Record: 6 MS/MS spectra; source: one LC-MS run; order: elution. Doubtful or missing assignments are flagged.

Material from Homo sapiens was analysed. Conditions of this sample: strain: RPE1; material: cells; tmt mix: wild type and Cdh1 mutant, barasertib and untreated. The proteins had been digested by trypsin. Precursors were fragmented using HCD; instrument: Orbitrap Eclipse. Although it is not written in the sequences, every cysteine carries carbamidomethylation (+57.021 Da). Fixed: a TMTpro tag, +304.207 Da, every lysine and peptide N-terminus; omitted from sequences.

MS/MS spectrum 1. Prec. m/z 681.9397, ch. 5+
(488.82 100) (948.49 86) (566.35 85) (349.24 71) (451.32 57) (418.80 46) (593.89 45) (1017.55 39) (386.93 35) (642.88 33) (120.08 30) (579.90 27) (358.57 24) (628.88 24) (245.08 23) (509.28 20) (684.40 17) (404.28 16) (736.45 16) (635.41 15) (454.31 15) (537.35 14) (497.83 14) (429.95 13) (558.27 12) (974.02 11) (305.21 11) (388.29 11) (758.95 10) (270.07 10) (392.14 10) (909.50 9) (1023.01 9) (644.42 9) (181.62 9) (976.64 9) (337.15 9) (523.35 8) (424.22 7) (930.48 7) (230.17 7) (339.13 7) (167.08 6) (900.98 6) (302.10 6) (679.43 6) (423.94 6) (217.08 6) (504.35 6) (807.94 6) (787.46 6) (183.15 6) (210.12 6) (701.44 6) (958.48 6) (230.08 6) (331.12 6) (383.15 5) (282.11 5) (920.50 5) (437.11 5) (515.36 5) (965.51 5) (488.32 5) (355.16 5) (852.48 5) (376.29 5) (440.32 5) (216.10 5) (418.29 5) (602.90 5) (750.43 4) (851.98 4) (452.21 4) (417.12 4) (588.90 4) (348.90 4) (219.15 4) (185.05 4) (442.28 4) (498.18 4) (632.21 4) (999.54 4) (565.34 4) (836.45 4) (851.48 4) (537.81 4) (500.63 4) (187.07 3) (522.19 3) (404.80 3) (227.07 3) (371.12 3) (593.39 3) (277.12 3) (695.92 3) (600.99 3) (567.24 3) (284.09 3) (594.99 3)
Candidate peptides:
1) VKAS(ph)PITNDGEDEFVPS(ph)DGLDK - 99%
Modified residues: phosphorylation on S4 and phosphorylation on S17
Precursor mass error: +0.3 ppm
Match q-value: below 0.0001
Protein match: DNA topoisomerase 2-beta (TOP2B, Q02880)
Position in protein: 1397-1418
Observed mass: 3404.662 Da
Fragment annotation: 488.82: b_4-98^2+, 566.35: y_2, 451.32: y_1, 418.80: b_2^2+, 593.89: b_6-98^2+, 1017.55: y_7-98, 642.88: b_6^2+, 120.08: F immonium, 245.08: ED internal, 509.28: y_7-98^2+, 684.40: b_7-18^2+, 404.28: b_1, 736.45: y_4, 454.31: b_3^2+, 537.35: b_5-98^2+, 558.27: y_7^2+, 974.02: b_13-98^2+, 305.21: whole tag, 758.95: b_9-98^2+, 392.14: DEF internal, 909.50: b_12-98^2+, 1023.01: b_13^2+, 644.42: b_7-98^2+, 976.64: b_4-98, 900.98: b_11^2+, 302.10: DGE internal, 679.43: y_3, 217.08: ED-28 internal, 504.35: KA internal, 807.94: b_9^2+, 787.46: b_10-98^2+, 701.44: b_8-98^2+, 958.48: b_12^2+, 230.08: ND internal, 331.12: TND internal, 920.50: y_6-98, 437.11: PS(ph)DG internal, 852.48: b_11-98^2+ M+1, 376.29: a_1, 216.10: TN internal, 750.43: b_8^2+, 851.98: b_11-98^2+, 417.12: DGED internal, 836.45: b_10^2+, 851.48: y_5, 537.81: b_4^2+, 187.07: GE internal, 227.07: ED-18 internal, 277.12: EF internal, 284.09: DGE-18 internal

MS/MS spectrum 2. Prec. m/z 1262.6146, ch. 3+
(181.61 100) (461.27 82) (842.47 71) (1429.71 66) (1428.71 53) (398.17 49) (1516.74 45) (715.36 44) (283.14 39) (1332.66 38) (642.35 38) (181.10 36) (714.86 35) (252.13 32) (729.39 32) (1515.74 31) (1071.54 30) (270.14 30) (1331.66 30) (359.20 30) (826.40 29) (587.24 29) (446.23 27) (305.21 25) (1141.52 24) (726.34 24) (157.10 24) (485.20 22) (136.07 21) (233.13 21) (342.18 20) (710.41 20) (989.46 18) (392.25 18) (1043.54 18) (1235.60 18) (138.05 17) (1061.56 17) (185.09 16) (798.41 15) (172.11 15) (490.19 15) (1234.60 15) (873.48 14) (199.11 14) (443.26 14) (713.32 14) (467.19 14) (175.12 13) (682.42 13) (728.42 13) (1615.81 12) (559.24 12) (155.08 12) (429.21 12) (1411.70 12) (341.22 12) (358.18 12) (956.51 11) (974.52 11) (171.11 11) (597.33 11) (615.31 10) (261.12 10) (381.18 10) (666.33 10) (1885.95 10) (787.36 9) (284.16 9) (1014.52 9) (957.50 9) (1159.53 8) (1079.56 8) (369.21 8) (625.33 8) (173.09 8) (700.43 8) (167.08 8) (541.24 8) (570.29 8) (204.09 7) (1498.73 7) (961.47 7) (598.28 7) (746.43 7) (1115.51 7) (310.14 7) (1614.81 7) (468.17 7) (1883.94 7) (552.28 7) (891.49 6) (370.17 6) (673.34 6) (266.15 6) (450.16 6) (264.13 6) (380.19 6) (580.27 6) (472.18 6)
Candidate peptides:
1) SS(ph)PGLYTSPGQDSLQPTAVSPPYGGDISPVSPSR - 98%
Modified residues: phosphorylation on S2
Precursor mass error: +1.6 ppm
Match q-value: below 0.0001
Protein match: Synaptopodin (SYNPO, Q8N3V7)
Position in protein: 863-896
Observed mass: 3784.822 Da
Fragment annotation: 461.27: b_2-98, 842.47: y_8, 1429.71: y_14 M+1, 1428.71: y_14, 398.17: PGQD internal, 1516.74: y_15 M+1, 715.36: y_14^2+ M+1, 283.14: PGQ internal, 1332.66: y_13 M+1, 642.35: y_6, 714.86: y_14^2+, 252.13: PTA-18 internal, 729.39: y_7, 1515.74: y_15, 1071.54: y_11, 270.14: PTA internal, 1331.66: y_13, 359.20: y_3, 826.40: b_5, 587.24: PPYGGD internal, 446.23: y_4, 305.21: whole tag, 485.20: PGQDS internal, 136.07: Y immonium, 342.18: y_3-17, 989.46: b_6, 392.25: b_1, 1235.60: y_12 M+1, 798.41: a_5, 490.19: PYGGD internal, 1234.60: y_12, 713.32: b_4, 175.12: y_1, 728.42: b_5-98, 1615.81: y_16 M+1, 559.24: b_2, 429.21: y_4-17, 358.18: PPY internal, 666.33: y_13^2+, 284.16: VSP internal, 1014.52: y_10, 957.50: y_9, 1159.53: b_8-18, 1079.56: b_8-98, 369.21: PTAV internal, 625.33: y_6-17, 961.47: a_6, 598.28: PGQDSL internal, 1614.81: y_16, 1883.94: y_19, 891.49: b_6-98, 370.17: SPGQ internal, 266.15: VSP-18 internal

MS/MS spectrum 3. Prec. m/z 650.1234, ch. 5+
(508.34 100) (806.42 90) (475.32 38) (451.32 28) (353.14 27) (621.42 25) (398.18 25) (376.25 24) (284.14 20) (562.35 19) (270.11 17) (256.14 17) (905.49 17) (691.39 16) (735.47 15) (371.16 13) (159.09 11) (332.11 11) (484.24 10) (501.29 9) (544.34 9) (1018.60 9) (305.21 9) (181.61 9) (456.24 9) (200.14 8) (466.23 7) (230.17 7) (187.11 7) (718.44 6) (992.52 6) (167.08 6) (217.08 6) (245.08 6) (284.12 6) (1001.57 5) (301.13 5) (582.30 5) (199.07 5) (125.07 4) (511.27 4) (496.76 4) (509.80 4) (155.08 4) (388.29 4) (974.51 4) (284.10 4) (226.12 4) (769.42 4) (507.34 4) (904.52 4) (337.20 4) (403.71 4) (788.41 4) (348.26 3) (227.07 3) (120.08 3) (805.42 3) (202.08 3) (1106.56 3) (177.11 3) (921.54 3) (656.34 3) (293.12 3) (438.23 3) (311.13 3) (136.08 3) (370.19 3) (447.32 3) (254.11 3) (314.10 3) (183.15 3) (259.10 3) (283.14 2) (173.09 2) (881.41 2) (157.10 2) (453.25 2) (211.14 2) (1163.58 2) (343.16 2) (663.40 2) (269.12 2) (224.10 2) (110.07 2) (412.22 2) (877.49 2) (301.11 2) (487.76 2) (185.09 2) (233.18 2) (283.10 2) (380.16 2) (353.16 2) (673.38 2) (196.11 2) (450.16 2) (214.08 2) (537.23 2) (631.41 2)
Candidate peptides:
1) AVSEDVSNGSSGS(ph)PSPGDTLPWNLGK - 40%
2) AVSEDVSNGSSGSPS(ph)PGDTLPWNLGK - 35%
3) AVSEDVSNGSS(ph)GSPSPGDTLPWNLGK - 10%
4) AVSEDVSNGS(ph)SGSPSPGDTLPWNLGK - 10%
The fragments leave the site open.
Observed mass: 3245.581 Da
Fragment annotation for the first candidate: 508.34: y_2, 806.42: b_5, 475.32: b_2, 451.32: y_1, 621.42: y_3, 398.18: PWN internal, 376.25: b_1, 284.14: PW internal, 562.35: b_3, 270.11: PGD internal, 256.14: PW-28 internal, 905.49: b_6, 691.39: b_4, 735.47: y_4, 371.16: PGDT internal, 159.09: W immonium, 332.11: SED internal, 484.24: PGDTL internal, 501.29: y_6-17^2+, 544.34: b_3-18, 1018.60: y_6, 305.21: whole tag, 187.11: VS internal, 718.44: y_4-17, 992.52: b_7, 167.08: PS-18 internal, 217.08: SE internal, 245.08: ED internal, 1001.57: y_6-17, 301.13: WN internal, 199.07: SE-18 internal, 511.27: LPWN internal, 509.80: y_6^2+, 155.08: PG internal, 974.51: b_7-18, 904.52: y_5-17, 788.41: b_5-18, 348.26: a_1, 227.07: ED-18 internal, 202.08: SN internal, 1106.56: b_8, 921.54: y_5, 447.32: a_2, 314.10: SED-18 internal, 183.15: LP-28 internal, 259.10: SNG internal, 157.10: PS-28 internal, 211.14: LP internal, 1163.58: b_9, 663.40: a_4, 877.49: a_6, 185.09: PS internal, 673.38: b_4-18

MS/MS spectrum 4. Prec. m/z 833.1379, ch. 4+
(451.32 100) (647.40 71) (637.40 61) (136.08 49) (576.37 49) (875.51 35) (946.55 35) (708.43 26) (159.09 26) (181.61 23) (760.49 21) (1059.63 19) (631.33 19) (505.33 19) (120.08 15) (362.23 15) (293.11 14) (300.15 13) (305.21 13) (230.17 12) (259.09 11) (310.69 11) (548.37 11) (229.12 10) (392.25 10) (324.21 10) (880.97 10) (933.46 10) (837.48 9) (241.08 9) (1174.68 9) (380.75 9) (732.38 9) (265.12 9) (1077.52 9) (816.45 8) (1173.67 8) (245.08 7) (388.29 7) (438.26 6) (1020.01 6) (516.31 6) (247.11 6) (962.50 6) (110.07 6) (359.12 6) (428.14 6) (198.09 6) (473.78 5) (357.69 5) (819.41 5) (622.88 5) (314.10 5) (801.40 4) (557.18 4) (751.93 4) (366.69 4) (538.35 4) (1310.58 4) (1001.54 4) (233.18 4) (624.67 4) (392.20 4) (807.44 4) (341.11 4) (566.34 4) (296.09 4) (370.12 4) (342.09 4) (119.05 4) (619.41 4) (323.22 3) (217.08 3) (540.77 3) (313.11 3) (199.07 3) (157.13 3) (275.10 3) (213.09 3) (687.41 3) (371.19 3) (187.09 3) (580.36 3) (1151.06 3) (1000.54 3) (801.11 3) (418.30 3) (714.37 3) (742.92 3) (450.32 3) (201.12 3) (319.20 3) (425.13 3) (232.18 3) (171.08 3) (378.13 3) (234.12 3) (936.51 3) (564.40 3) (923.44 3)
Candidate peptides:
1) SLAALDALNT(ph)DDENDEEEYEAWK - 85%
2) SLAALDALNTDDENDEEEY(ph)EAWK - 15%
The fragments leave the site open.
Modified residues: phosphorylation on T10
Precursor mass error: +2.0 ppm
Protein match: Microfibrillar-associated protein 1 (MFAP1, P55081)
Position in protein: 258-280
Observed mass: 3328.522 Da
Fragment annotation for the first candidate: 451.32: y_1, 647.40: b_4, 637.40: y_2, 136.08: Y immonium, 576.37: b_3, 875.51: b_6, 946.55: b_7, 708.43: y_3, 159.09: W immonium, 760.49: b_5, 1059.63: b_8, 505.33: b_2, 293.11: EY internal, 300.15: ALD internal, 305.21: whole tag, 259.09: EE internal, 310.69: y_2-17^2+, 548.37: a_3, 229.12: LD internal, 392.25: b_1, 837.48: y_4, 241.08: EE-18 internal, 1174.68: b_9 M+1, 265.12: EY-28 internal, 1173.67: b_9, 245.08: DE internal, 359.12: DEN internal, 341.11: DEN-18 internal, 619.41: a_4, 217.08: DE-28 internal, 275.10: EY-18 internal, 371.19: AALD internal, 1000.54: y_5, 201.12: LD-28 internal, 319.20: y_2^2+

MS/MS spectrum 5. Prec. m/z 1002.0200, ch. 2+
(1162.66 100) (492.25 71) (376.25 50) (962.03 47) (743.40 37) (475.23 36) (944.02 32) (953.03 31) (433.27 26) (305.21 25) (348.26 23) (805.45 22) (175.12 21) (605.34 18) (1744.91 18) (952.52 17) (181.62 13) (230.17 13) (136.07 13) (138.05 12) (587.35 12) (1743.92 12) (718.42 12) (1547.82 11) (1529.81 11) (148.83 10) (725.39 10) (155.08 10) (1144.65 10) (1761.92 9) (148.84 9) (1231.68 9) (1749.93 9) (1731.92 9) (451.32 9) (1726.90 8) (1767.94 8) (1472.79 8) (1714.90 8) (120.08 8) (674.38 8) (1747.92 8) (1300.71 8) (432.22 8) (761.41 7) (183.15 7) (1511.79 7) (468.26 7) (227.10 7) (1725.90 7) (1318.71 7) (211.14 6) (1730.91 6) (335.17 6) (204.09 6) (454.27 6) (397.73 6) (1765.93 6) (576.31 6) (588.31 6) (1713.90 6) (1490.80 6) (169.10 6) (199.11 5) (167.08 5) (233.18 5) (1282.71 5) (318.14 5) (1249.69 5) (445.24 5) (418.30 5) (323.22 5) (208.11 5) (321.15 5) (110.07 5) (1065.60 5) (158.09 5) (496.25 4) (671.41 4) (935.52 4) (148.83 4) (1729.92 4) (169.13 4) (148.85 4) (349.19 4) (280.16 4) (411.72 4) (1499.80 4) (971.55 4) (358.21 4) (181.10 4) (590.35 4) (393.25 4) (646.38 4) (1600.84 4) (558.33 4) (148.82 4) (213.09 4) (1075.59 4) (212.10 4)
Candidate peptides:
1) AGPGSS(ph)PLFSLLPGYR - 95%
Modified residues: phosphorylation on S6
Precursor mass error: +0.2 ppm
Protein match: Nonsense-mediated mRNA decay factor SMG9 (SMG9, Q9H0W8)
Position in protein: 446-461
Observed mass: 2002.025 Da
Fragment annotation: 1162.66: y_10, 492.25: y_4, 376.25: b_1, 743.40: b_6-98, 475.23: y_4-17, 953.03: parent-98^2+, 433.27: b_2, 305.21: whole tag, 348.26: a_1, 805.45: y_7, 175.12: y_1, 605.34: y_5, 952.52: y_8, 136.07: Y immonium, 587.35: b_4, 718.42: y_6, 1529.81: y_15-98, 155.08: GP internal, 1144.65: y_10-18, 1231.68: y_11-98, 1472.79: y_14-98, 120.08: F immonium, 674.38: b_5, 183.15: PL-28 internal, 1318.71: y_12-98, 211.14: PL internal, 588.31: y_5-17, 318.14: PGY internal, 445.24: PLFS internal, 321.15: y_2-17, 1065.60: y_9, 158.09: y_1-17, 671.41: PLFSLL internal, 358.21: PLF internal, 646.38: a_5, 558.33: PLFSL internal, 212.10: GPG internal

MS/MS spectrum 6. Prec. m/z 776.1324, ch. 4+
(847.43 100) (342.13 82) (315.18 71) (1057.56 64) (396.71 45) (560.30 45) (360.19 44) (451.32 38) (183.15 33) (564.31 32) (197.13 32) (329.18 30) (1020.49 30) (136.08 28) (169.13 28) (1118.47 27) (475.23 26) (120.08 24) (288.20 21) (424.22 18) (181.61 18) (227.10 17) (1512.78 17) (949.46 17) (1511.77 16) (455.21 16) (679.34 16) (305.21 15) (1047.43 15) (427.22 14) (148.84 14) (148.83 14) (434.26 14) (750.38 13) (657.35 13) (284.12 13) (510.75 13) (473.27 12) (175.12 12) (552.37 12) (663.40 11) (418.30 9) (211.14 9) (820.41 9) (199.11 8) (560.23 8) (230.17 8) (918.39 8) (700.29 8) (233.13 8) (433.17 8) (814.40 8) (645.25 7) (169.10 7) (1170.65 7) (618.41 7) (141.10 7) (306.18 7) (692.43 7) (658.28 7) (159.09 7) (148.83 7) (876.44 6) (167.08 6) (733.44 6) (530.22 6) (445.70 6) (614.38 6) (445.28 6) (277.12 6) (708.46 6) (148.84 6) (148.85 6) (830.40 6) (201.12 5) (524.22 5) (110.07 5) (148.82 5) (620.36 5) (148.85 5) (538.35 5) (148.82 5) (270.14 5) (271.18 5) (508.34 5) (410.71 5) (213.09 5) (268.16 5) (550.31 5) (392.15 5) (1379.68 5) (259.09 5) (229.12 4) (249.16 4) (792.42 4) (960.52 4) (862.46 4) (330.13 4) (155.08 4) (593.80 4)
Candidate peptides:
1) EGS(ph)PYEAPVYIPEDIPIPADFELR - 99%
Modified residues: phosphorylation on S3
Precursor mass error: -0.1 ppm
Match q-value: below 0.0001
Protein match: Histone-lysine N-methyltransferase PRDM16 (PRDM16, Q9HAZ2)
Position in protein: 64-87
Observed mass: 3100.500 Da
Fragment annotation: 847.43: y_7, 342.13: PED internal, 1057.56: y_9, 560.30: b_3-98, 360.19: PVY internal, 564.31: y_4, 1020.49: b_7-98, 136.08: Y immonium, 1118.47: b_7, 120.08: F immonium, 288.20: y_2, 424.22: y_7^2+, 1512.78: y_13 M+1, 949.46: b_6-98, 1511.77: y_13, 455.21: IPED internal, 679.34: y_5, 305.21: whole tag, 1047.43: b_6, 434.26: b_1, 750.38: y_6, 657.35: b_4-98, 284.12: PAD internal, 473.27: PVYI internal, 175.12: y_1, 820.41: b_5-98, 560.23: PADFE internal, 918.39: b_5, 1170.65: y_10, 658.28: b_3, 830.40: y_7-17, 271.18: y_2-17, 268.16: APV internal, 392.15: DFE internal, 1379.68: b_10-98, 960.52: y_8